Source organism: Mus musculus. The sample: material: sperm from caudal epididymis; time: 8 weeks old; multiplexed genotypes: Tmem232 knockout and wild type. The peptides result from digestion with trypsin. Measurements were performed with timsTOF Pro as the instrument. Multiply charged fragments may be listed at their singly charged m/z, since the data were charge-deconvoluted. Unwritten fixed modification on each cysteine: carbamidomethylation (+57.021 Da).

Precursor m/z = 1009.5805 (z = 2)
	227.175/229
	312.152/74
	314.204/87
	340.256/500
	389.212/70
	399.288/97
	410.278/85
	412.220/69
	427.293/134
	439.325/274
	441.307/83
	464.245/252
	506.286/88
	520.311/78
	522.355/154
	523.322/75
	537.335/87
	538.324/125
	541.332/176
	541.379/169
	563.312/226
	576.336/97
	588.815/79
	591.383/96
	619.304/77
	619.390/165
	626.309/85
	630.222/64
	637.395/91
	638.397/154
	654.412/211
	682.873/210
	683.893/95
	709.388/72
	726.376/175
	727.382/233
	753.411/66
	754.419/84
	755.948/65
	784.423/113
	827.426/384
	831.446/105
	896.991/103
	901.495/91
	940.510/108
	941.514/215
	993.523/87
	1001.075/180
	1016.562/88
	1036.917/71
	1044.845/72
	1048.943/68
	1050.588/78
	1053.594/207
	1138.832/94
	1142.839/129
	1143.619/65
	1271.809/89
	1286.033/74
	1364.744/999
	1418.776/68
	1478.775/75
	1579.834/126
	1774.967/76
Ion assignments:
1364.744 → y11+
340.256 → b3+
827.426 → y6+
439.325 → b4+
464.245 → y3+
227.175 → b2+
563.312 → y4+
654.412 → b6+
682.873 → y11++
1053.594 → y8+
1001.075 → precursor-NH3++
726.376 → y5+
522.355 → b5-H2O+
1579.834 → y13+
538.324 → internal-PVDIL
940.510 → y7+
831.446 → y14-NH3++
637.395 → b6-NH3+
314.204 → internal-IVT
1774.967 → y15-NH3+
1478.775 → y12+
312.152 → internal-PVD
Shortlist:
1. IIIVTNPVDILTYVVW[+31.9898]K | fairly high, 90%
PTMs: dioxidation on W16; Monoisotopic mass: 2017.1500 Da; Protein: L-lactate dehydrogenase C chain (Ldhc, P00342); Protein positions: 133-149; Species: Mus musculus; Measured neutral mass: 2017.146 Da; Order not shown by the fragments: P7-D9, V15-K17